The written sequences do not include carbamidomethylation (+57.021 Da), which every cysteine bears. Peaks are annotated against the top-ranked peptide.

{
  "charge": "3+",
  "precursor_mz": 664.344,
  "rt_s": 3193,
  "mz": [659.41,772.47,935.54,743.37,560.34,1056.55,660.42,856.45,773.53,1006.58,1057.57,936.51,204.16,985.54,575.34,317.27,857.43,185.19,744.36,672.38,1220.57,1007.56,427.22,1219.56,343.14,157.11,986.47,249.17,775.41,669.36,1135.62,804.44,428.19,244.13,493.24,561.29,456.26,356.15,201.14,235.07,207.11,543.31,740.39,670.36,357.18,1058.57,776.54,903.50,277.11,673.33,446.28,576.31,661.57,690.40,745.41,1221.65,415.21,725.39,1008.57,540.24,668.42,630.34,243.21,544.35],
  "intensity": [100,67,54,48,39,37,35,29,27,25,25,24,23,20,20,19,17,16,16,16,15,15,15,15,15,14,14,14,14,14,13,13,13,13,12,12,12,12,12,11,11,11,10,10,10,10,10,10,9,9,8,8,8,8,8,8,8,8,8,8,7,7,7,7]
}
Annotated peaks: y2 +GK = 204.16 | y3 +L = 317.27 | y4 +E = 446.28 | y5 +N = 560.34 | y6 +V = 659.41 | y7 +I = 772.47 | y8 +Y = 935.54 | y9 +A = 1006.58 | y10 +E = 1135.62 | b5 = 543.31 | b6 +E = 672.38 | b7 +A = 743.37 | b8 +L = 856.45 | b9 +E = 985.54 | b9^2+ = 493.24 | b10 +A = 1056.55 | b11 +Y = 1219.56 | y5 13C = 561.29 | b6 13C = 673.33 | b7 13C = 744.36 | b8 13C = 857.43 | y8 13C = 936.51 | b9 13C = 986.47 | y9 13C = 1007.56 | b10 13C = 1057.57
Rank 1: GMKPEEALEAYIVNELGK
Assignment confidence: 99%
Also possible: none found
PTMs: none; Calculated monoisotopic mass: 1990.0081 Da; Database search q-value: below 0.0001; Taxon: Nitrosopumilus maritimus; Neutral mass: 1990.010 Da; Order not fixed by the main ion series: G1-E5, G17-K18

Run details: The material is from Nitrosopumilus maritimus SCM1. Recorded for this sample: strain: SCM1; material: whole cells; medium: trace metal clean medium with 1 mM ammonia. Protein cleavage by trypsin. What were the spectra measured on? Orbitrap Fusion. Low-resolution MS/MS; allow 0.5 m/z on fragment masses.